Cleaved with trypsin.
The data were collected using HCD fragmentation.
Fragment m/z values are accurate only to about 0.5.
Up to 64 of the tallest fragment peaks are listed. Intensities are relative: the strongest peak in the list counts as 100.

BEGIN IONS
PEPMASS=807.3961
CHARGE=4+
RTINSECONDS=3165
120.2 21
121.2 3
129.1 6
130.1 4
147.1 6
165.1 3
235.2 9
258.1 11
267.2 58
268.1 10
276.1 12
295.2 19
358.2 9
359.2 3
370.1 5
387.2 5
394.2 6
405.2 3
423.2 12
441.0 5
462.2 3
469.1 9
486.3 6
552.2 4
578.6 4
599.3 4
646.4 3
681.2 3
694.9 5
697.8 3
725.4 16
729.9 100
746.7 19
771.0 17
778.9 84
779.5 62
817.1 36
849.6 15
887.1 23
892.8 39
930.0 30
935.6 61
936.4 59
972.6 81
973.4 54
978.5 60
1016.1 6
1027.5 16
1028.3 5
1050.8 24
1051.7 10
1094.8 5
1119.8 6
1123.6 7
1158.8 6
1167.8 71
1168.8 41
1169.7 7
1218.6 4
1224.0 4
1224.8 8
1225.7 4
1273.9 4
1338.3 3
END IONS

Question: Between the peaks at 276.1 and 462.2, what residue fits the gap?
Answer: Gap of 186.1 observed, consistent with residue mass 186.1 for tryptophan (W).

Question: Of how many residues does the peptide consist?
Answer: Length: 26 residues.

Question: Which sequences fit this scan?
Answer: FFQEEVIPHHTEWEKAGEVSREVWEK
Estimated confidence: near certain
Other candidates: nothing close

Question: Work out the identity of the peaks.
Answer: imm(F) 120.2, y1-H2O+ 129.1, y1+ 147.1, y2-H2O+ 258.1, a2+ 267.2, y2+ 276.1, b2+ 295.2, b3-H2O+ 405.2, b3+ 423.2, y3+ 462.2, b4+ 552.2, b5+ 681.2, y18+++ 746.7, y19+++ 778.9, y21+++ 849.6, y22+++ 892.8, y23+++ 935.6, y24+++ 978.5, y25+++ or b25+++ 1027.5, y17++ 1050.8, y19++ 1167.8, y10+ 1218.6, y20++ 1224.0, y21++ 1273.9, y22++ 1338.3

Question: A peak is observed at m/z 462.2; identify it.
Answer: m/z 462.2 is labelled y3+, which refers to the last 3 residues (WEK), charge 1+.

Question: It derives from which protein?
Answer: Long-chain specific acyl-CoA dehydrogenase, mitochondrial (Acadl, P51174), residues 67 to 92.

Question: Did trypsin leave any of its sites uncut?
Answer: Count: 2. Location: after K15 and R21.

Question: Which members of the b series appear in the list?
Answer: b2, b3, b4 and b5.